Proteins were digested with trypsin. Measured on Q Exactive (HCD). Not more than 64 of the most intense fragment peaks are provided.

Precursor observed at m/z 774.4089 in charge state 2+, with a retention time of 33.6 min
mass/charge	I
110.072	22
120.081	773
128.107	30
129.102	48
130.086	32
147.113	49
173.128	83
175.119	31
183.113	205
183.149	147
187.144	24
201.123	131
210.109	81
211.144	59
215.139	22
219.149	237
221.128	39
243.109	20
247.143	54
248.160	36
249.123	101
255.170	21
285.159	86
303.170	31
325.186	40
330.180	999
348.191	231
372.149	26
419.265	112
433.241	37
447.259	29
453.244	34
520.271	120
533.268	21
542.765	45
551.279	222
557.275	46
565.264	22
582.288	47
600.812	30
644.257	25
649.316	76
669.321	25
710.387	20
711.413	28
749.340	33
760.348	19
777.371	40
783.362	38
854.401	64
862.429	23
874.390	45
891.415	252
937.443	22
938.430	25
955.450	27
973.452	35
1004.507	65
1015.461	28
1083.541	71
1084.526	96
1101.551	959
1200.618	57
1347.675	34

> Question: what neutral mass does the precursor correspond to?
1546.803 Da, i.e. (m/z − 1.00728) × 2.

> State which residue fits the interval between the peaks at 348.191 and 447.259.
Between the peaks lies a gap of 99.068, matching valine (V), for which the residue mass is 99.068.

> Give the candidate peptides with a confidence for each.
  VTFVPINQESNATK - near certain

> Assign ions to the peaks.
{"120.081": "imm F", "129.102": "y1-H2O", "130.086": "y1-NH3", "147.113": "y1", "173.128": "a2", "183.113": "b2-H2O", "183.149": "int(PI-CO)", "201.123": "b2", "211.144": "int(PI)", "219.149": "int(FV-CO)", "221.128": "int(TF-CO)", "243.109": "int(NQ)", "247.143": "int(FV)", "248.160": "y2", "249.123": "int(TF)", "325.186": "int(PIN)", "330.180": "b3-H2O", "348.191": "b3", "372.149": "int(NQE)", "419.265": "a4", "433.241": "y4", "447.259": "b4", "453.244": "int(PINQ)", "520.271": "y5", "542.765": "y10-NH3^2", "551.279": "y10^2", "582.288": "int(PINQE)", "600.812": "y11^2", "649.316": "y6", "669.321": "int(PINQES)", "760.348": "y7-NH3", "777.371": "y7", "874.390": "y8-NH3", "891.415": "y8", "1004.507": "y9", "1083.541": "y10-H2O", "1084.526": "y10-NH3", "1101.551": "y10", "1200.618": "y11"}